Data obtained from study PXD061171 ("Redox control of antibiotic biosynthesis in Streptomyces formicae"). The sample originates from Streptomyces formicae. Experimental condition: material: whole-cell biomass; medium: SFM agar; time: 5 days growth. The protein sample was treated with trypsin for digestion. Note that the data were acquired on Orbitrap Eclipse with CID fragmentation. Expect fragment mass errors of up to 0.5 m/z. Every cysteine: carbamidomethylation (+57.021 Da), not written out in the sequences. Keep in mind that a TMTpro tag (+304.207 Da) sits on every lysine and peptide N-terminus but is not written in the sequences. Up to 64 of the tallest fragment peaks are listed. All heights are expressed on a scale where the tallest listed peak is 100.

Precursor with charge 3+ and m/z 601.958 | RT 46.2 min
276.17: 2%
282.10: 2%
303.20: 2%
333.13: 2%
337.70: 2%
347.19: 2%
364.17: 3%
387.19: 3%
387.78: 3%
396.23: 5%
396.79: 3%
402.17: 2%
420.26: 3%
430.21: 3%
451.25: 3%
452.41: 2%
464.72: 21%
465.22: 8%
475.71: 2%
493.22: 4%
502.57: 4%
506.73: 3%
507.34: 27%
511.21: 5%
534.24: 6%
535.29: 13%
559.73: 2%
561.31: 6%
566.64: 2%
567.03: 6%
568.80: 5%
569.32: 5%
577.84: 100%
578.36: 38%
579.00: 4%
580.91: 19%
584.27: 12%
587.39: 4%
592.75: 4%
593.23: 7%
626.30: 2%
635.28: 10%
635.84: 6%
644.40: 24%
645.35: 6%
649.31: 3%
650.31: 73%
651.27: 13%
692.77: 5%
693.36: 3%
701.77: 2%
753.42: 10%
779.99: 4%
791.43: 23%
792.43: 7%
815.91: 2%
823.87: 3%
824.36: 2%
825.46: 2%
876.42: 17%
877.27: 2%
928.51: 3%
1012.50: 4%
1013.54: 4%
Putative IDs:
  DDDPEHFGGQGVAR, 99%
Mods: only the fixed ones; Monoisotopic mass: 1802.8508 Da; Explained intensity: 66%; Backbone bonds with an ion: 9 of 13; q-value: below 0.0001; From protein: Enolase (eno, A0A291QCA6); Organism: Streptomyces formicae; Precursor neutral mass: 1802.852 Da
Ion assignments: 577.84 y11(2+); 650.31 b3; 507.34 a2 or b6(2+); 644.40 y7; 791.43 y8; 464.72 y9(2+); 580.91 b7(2+); 876.42 b5; 651.27 b3+i; 535.29 b2; 635.28 y12(2+); 792.43 y8+i; 645.35 y7+i; 396.23 y8(2+); 587.39 y6; 1013.54 b6; 779.99 b12(2+); 928.51 y9; 420.26 b1; 402.17 y4; 877.27 b5+i